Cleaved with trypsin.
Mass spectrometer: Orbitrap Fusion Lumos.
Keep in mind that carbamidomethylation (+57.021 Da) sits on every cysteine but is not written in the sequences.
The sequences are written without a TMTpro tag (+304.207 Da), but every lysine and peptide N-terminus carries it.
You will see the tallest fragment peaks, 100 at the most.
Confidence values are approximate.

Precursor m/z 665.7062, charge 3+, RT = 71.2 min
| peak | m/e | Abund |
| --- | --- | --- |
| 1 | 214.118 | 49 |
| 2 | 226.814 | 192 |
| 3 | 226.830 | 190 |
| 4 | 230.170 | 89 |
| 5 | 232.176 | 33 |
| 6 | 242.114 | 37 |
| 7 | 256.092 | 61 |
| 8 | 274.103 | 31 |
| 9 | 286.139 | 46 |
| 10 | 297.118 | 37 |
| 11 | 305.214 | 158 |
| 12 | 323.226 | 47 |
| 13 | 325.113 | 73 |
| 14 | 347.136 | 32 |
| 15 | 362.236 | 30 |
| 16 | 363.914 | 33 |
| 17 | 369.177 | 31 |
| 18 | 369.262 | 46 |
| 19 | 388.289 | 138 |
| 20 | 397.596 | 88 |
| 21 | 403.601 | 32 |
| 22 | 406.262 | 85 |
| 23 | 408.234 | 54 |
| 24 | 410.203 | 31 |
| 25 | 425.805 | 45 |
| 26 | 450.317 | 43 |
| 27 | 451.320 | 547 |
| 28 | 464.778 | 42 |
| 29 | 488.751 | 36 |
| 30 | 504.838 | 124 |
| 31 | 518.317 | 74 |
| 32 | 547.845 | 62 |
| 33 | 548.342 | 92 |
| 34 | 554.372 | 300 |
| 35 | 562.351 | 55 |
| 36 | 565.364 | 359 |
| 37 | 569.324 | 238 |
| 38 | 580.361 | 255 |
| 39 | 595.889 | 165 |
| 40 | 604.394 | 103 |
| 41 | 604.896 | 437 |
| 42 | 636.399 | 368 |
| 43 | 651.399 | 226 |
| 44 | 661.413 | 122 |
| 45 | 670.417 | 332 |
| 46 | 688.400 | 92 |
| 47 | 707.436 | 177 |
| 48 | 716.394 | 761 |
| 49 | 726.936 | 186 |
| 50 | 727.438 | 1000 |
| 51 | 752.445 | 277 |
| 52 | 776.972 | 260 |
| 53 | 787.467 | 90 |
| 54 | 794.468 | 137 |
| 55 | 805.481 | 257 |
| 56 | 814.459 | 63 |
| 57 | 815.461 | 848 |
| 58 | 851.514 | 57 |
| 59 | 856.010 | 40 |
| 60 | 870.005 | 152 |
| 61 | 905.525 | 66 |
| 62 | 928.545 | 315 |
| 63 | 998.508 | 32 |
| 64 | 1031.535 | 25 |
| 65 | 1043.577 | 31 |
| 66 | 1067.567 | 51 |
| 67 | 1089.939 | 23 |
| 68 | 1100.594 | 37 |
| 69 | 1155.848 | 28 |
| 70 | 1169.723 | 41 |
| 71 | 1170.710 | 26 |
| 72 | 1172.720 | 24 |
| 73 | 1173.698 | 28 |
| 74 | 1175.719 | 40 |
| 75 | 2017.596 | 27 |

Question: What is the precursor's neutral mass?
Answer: 1994.097 Da, from (m/z − 1.00728) × 3.

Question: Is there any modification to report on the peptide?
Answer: Yes. Present: deamidation on N6.

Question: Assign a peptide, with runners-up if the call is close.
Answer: TYFVLN[+0.9840]GTSAANK [99%]

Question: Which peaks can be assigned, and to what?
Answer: b4 815.461, b3 716.394, y1 451.320, y3 636.399, y2 565.364, b5 928.545, b2 569.324, y4 707.436, intact tag 305.214, y5 794.468, a3 688.400, a4 787.467, b1 406.262, N[+0.9840]GT-H2O internal 256.092, y8 1067.567, LN[+0.9840]G internal 286.139, b7 1100.594, N[+0.9840]GT internal 274.103, b6 1043.577

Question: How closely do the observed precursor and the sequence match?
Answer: Taking 665.7063 as the calculated m/z, the error equals -0.1 ppm.

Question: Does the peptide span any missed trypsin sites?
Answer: No site was missed.

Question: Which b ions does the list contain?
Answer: b1, b2, b3, b4, b5, b6 and b7.

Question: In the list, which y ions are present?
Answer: y1, y2, y3, y4, y5 and y8.